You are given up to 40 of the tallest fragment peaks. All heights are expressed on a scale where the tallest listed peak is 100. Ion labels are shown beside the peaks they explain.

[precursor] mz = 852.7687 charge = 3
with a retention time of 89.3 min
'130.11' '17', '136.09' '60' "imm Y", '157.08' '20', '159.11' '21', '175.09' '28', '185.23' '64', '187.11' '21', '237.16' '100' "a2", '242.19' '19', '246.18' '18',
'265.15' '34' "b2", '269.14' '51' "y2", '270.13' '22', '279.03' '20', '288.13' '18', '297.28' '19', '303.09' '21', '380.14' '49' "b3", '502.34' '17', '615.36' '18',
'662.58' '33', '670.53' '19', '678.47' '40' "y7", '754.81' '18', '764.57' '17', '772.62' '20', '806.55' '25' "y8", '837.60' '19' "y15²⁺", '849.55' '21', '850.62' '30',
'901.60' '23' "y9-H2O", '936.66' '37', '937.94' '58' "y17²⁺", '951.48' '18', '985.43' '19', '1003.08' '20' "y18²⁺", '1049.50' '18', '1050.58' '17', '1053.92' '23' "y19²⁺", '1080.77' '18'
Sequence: TYDATMSLENLNFHLKPGAALHI
Chance of being right: 0.90
Modifications: none
Elemental formula: C115H178N30O34S
Error: +0.0 ppm
From protein: SnoaL-like domain-containing protein (MSMEG_0636, A0QQ58)
Position in protein: 139-161
Species: Mycolicibacterium smegmatis
Precursor neutral mass: 2555.284 Da

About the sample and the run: Source organism: Mycolicibacterium smegmatis. The sample: material: whole cells; medium: Middlebrook 7H9; time: mid-exponential phase (OD600 0.8); genotype: wild type. The protein sample was treated with trypsin for digestion. Instrument used: Orbitrap Fusion. The fragment scans are low resolution (about ±0.5 m/z).